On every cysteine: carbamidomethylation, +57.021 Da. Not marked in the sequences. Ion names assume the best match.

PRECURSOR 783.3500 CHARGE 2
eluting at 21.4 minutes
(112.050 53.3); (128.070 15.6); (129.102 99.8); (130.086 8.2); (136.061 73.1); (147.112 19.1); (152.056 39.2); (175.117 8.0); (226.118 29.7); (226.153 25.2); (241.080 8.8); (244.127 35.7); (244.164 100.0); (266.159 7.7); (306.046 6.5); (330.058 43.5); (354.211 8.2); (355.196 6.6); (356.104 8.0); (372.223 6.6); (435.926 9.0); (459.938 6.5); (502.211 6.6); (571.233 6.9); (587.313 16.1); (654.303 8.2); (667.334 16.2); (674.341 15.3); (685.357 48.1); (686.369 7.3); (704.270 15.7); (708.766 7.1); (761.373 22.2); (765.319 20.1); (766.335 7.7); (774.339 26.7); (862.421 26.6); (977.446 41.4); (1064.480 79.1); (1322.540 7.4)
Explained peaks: {"y1 +K": 147.112, "y2 +P": 244.164, "y3 +Q": 372.223, "y5 +SQ": 587.313, "y6 +S": 674.341, "y7 +S": 761.373, "y8 +T": 862.421, "y9 +D": 977.446, "y10 +S": 1064.480, "y12 2+ +DK": 654.303, "b4": 502.211, "b6 +SD": 704.270, "b12": 1322.540, "y1-H2O": 129.102, "y1-NH3": 130.086, "y2-H2O": 226.153, "y3-H2O": 354.211, "y3-NH3": 355.196, "b2-H2O": 241.080, "b3-H2O": 356.104, "b5-H2O": 571.233, "precursor-H2O 2+": 774.339, "int. QP": 226.118, "int. DK": 244.127}
Proposed peptide: EEDKSDTSSSQQPK, confident
Modified residues: none; Elemental formula: C61H100N18O30; Calculated mass: 1564.6853 Da; Precursor error: +0.1 ppm; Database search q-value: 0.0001; Source protein: Protein piccolo (Pclo, Q9JKS6); Organism: Rattus norvegicus; Observed mass: 1564.685 Da; Order not shown by the fragments: D3-K4, S10-Q11

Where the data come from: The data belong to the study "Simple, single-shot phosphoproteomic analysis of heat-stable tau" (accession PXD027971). Species in the dataset: Macaca mulatta and Rattus norvegicus. The protein sample was treated with trypsin for digestion. The instrument used was Q Exactive.